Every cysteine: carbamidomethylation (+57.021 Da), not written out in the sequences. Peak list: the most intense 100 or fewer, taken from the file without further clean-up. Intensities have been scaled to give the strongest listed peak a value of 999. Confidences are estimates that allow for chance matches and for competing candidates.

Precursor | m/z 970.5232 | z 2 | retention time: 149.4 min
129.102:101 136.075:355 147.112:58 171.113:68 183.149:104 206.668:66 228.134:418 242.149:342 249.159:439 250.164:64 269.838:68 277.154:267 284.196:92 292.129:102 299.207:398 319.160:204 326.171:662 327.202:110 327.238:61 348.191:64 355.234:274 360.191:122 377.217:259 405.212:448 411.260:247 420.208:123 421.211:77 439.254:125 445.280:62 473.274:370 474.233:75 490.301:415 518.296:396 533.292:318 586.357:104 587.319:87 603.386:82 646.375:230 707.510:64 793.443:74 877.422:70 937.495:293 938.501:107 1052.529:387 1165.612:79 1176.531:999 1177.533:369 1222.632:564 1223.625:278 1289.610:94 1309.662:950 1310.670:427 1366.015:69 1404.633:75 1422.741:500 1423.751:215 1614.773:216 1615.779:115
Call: LYAGLLSGIEGSFVLTGDK [0.99]
Mods: none
Formula: C89H142N20O28
Error: +0.8 ppm
Bonds covered: 12 of 18
Order not fixed by the main ion series: L1-Y2, E10-V14, G17-D18
Peak assignments:
y1-H2O 129.102
Y immonium 136.075
y1 147.112
internal-AGL 242.149
a2 249.159
a2 iso1 250.164
b2 277.154
internal-GLL 284.196
internal-YAG 292.129
y3 319.160
b3 348.191
internal-AGLL 355.234
a4 377.217
b4 405.212
y4 420.208
a5 490.301
b5 518.296
y5 533.292
y10 1052.529
y11 1165.612
y12 1222.632
y12 iso1 1223.625
y13 1309.662
y13 iso1 1310.670
y14 1422.741
y14 iso1 1423.751
Another precursor seems to contribute: IGGVPLDIPSDWLDNMAK, charge 2, m/z 970.99; its peaks: b2 171.113, b3 228.134, b4 327.202, y7 877.422, y10 1176.531, y11 1289.610, y14 1614.773

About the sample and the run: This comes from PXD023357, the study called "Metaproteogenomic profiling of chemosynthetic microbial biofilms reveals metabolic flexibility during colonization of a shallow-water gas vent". The sample: organism: microbial mat metagenome (Epsilon- and Gammaproteobacteria); material: filamentous microbial biofilm; setting: shallow-water marine gas vent, about 3 m depth; extract: total protein, Laemmli buffer and urea, in-gel trypsin digest; method: label-free nanoLC-MS/MS, C18, Q Exactive HF, data-dependent acquisition. Digested with trypsin.